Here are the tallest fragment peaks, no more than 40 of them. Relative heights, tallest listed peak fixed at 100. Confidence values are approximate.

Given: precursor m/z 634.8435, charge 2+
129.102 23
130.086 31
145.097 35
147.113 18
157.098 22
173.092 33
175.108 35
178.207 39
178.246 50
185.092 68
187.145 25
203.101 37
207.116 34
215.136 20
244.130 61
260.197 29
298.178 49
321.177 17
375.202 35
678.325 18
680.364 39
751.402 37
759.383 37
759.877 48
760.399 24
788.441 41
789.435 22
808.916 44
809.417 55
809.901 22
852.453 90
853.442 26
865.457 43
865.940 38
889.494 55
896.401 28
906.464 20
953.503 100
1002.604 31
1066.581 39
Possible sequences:
1) TTLTTASSM[Oxidation]LVK, 0.99
Calculated mass: 1267.6694 Da
Error: +2.4 ppm
Matched intensity: 41%
Bond coverage: 6 of 11
Neutral mass: 1267.672 Da
Peak labels:
* 147.113 = y1
* 680.364 = y6
* 751.402 = y7
* 852.453 = y8
* 953.503 = y9
* 1066.581 = y10
* 203.101 = b2
* 129.102 = y1-H2O
* 130.086 = y1-NH3
* 889.494 = y9-CH4SO
* 185.092 = b2-H2O
* 298.178 = b3-H2O
* 175.108 = a2

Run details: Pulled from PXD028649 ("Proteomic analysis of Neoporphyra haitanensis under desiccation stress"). The material is from Pyropia haitanensis. The sample: material: thalli; treatment: hydrated (control). Protein digestion was performed with trypsin. These are HCD spectra acquired on Orbitrap Fusion Lumos.